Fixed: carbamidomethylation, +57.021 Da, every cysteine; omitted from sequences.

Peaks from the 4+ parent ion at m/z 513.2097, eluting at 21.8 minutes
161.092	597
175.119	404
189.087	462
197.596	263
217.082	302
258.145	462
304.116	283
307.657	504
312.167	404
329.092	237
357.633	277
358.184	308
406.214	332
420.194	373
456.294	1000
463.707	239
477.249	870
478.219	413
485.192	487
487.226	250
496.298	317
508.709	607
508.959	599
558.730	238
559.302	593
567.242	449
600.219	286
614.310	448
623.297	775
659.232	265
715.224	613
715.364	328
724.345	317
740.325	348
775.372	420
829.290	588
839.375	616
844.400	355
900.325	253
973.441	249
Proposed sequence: QGCRDDNACEETHACVK
Estimated confidence: 0.90
Molecular formula: C77H124N28O32S3 | Share of listed intensity explained: 49% | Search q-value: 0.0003 | Stretches of unproven order: Q1-A8, C15-K17
Marked peaks:
161.092	597 unknown
175.119	404 unknown
189.087	462 unknown
197.596	263 unknown
217.082	302 unknown
258.145	462 unknown
304.116	283 unknown
307.657	504 y5(2+)
312.167	404 unknown
329.092	237 b3-NH3
357.633	277 b6-H2O(2+)
358.184	308 y6(2+)
406.214	332 y3
420.194	373 unknown
456.294	1000 unknown
463.707	239 unknown
477.249	870 y4
478.219	413 y8-H2O(2+)
485.192	487 b4-NH3
487.226	250 y8(2+)
496.298	317 unknown
508.709	607 prec-H2O(4+)
508.959	599 prec-NH3(4+)
558.730	238 y9-NH3(2+)
559.302	593 unknown
567.242	449 y9(2+)
600.219	286 b5-NH3
614.310	448 y5
623.297	775 unknown
659.232	265 b11-H2O(2+)
715.224	613 unknown
715.364	328 y6
724.345	317 unknown
740.325	348 unknown
775.372	420 unknown
829.290	588 b7-NH3
839.375	616 unknown
844.400	355 y7
900.325	253 b8-NH3
973.441	249 y8

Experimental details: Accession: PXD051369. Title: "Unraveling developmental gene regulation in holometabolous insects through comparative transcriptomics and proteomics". The analysed material came from Bombyx mori. Sample conditions: material: whole animal; time: pupa, day 3 post-pupation; stage: pupa. Proteins were subjected to digestion with trypsin. The mass spectrometer used was Orbitrap Exploris 480, with HCD as the fragmentation method.